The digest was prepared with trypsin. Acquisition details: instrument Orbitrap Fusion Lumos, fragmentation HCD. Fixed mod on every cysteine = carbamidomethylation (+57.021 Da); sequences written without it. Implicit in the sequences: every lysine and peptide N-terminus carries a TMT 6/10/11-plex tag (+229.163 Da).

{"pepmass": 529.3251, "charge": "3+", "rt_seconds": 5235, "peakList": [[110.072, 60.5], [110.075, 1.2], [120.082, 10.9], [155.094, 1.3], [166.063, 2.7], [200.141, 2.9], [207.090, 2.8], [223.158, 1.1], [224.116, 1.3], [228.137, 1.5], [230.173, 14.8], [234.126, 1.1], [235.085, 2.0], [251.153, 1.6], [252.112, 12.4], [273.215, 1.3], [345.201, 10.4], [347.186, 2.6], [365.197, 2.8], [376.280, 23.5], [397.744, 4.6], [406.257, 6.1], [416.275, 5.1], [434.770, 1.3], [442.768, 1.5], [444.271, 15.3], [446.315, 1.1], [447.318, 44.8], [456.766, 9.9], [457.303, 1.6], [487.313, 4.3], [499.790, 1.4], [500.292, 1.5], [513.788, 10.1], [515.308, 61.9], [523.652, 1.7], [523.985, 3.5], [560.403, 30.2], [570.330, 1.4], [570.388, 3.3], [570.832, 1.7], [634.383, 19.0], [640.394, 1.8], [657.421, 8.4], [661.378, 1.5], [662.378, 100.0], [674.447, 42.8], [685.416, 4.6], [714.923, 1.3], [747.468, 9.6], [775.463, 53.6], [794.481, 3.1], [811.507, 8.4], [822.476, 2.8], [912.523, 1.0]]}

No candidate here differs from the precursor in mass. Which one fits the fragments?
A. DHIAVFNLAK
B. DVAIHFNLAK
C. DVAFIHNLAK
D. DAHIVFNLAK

C, sequence DVAFIHNLAK. Matched b and y ions stand at 9 for A, 11 for B, 15 for C and 9 for D.

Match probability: 99%
Fragment assignments: 110.07 immonium H; 120.08 immonium F; 200.14 NL-CO internal; 223.16 IH-CO internal; 224.12 HN-CO internal; 228.14 NL internal; 230.17 cleaved tag; 251.15 IH internal; 252.11 HN internal; 345.20 b1; 365.20 IHN internal; 376.28 y1; 397.74 y5-NH3++; 406.26 y5++; 416.28 a2; 444.27 b2; 447.32 y2; 456.77 b6++; 487.31 a3; 513.79 b7++; 515.31 b3; 523.65 precursor-NH3+++; 560.40 y3; 570.33 b8++; 570.83 b8++ iso1; 634.38 a4; 657.42 y4-NH3; 662.38 b4; 674.45 y4; 747.47 a5; 775.46 b5; 794.48 y5-NH3; 811.51 y5; 912.52 b6